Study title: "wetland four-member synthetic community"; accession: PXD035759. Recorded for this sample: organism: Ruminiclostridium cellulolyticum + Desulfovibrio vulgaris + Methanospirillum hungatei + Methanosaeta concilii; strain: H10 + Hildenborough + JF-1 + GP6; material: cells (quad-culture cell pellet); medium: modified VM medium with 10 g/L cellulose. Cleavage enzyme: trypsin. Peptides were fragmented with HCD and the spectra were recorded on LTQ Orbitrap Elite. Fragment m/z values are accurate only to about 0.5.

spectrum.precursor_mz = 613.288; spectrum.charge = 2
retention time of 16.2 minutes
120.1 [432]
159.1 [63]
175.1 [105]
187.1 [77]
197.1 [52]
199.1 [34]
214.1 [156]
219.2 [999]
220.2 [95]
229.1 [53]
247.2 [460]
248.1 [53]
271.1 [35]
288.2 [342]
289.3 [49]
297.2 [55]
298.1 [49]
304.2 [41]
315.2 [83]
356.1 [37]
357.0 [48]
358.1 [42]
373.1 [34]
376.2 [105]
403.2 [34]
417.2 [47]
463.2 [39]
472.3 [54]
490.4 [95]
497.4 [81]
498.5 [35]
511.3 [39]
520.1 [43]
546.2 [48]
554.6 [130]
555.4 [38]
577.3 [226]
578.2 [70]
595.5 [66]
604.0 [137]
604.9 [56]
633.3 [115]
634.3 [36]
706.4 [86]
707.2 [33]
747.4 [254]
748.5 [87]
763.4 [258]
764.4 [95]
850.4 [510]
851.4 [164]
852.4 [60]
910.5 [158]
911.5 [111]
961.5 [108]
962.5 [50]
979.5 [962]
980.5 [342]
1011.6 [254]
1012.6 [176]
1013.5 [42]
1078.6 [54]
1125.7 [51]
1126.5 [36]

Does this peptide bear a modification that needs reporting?
No, none to report.

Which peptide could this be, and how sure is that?
FVESGESSDIR
Confidence: secure
Competing matches: none

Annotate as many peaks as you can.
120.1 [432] ?
159.1 [63] ?
175.1 [105] y1
187.1 [77] ?
197.1 [52] ?
199.1 [34] ?
214.1 [156] ?
219.2 [999] a2
220.2 [95] ?
229.1 [53] b2-H2O
247.2 [460] b2
248.1 [53] ?
271.1 [35] y2-NH3
288.2 [342] y2
289.3 [49] ?
297.2 [55] ?
298.1 [49] ?
304.2 [41] ?
315.2 [83] ?
356.1 [37] ?
357.0 [48] ?
358.1 [42] ?
373.1 [34] ?
376.2 [105] b3
403.2 [34] y3
417.2 [47] ?
463.2 [39] b4
472.3 [54] y4-H2O
490.4 [95] y4 or y9++
497.4 [81] ?
498.5 [35] ?
511.3 [39] ?
520.1 [43] ?
546.2 [48] ?
554.6 [130] ?
555.4 [38] ?
577.3 [226] y5
578.2 [70] y5 isotope
595.5 [66] ?
604.0 [137] ?
604.9 [56] ?
633.3 [115] ?
634.3 [36] ?
706.4 [86] y6
707.2 [33] y6 isotope
747.4 [254] ?
748.5 [87] ?
763.4 [258] y7
764.4 [95] y7 isotope
850.4 [510] y8
851.4 [164] y8 isotope
852.4 [60] ?
910.5 [158] ?
911.5 [111] ?
961.5 [108] y9-H2O
962.5 [50] ?
979.5 [962] y9
980.5 [342] y9 isotope
1011.6 [254] ?
1012.6 [176] ?
1013.5 [42] ?
1078.6 [54] y10
1125.7 [51] ?
1126.5 [36] ?

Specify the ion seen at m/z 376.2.
The peak at m/z 376.2 is the ion b3, which here means the first 3 residues (FVE), charge 1+.

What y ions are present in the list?
y1, y2, y3, y5, y6, y7, y8, y9 and y10.

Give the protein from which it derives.
Large ribosomal subunit protein uL2 (rplB, B8I7Y2, Ruminiclostridium cellulolyticum), residues 115 to 125.

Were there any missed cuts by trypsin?
No, none.